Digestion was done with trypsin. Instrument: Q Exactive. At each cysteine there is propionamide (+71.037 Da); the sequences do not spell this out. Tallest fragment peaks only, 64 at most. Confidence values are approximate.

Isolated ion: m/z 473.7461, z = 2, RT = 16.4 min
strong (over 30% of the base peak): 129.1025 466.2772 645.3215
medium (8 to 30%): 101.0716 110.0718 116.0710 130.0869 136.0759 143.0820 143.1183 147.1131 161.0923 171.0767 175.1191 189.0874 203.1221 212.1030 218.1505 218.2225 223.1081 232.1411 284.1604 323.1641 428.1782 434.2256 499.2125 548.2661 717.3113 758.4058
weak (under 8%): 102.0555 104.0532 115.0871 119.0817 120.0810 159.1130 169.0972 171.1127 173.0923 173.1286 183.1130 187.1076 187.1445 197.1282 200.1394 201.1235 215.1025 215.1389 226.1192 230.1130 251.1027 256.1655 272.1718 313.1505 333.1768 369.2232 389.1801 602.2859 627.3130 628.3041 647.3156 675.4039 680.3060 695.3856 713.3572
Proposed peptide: STIPNTDAK
Match confidence: confident
Formula: C39H67N11O16
Calculated mass: 945.4767 Da
Precursor error: +1.0 ppm
Explained intensity: 53%
Bond coverage: 7 of 8
Precursor neutral mass: 945.478 Da
Cleavage: one end was not made by the enzyme
Order not fixed by the main ion series: S1-T2
Peak annotations:
ion	m/z
y1-18	129.10
y1-17	130.09
y1	147.11
a2	161.09
b2-18	171.08
int(TI-28)	187.14
b2	189.09
int(TI-18)	197.13
y2-18	200.14
y2-17	201.12
int(PN)	212.10
int(TI)	215.14
y2	218.15
b3-18	284.16
int(PNT)	313.15
y6^2+	323.16
y3	333.18
int(PNTD)	428.18
y4	434.23
int(PNTDA)	499.21
y5	548.27
y6-18	627.31
y6	645.32
y7	758.41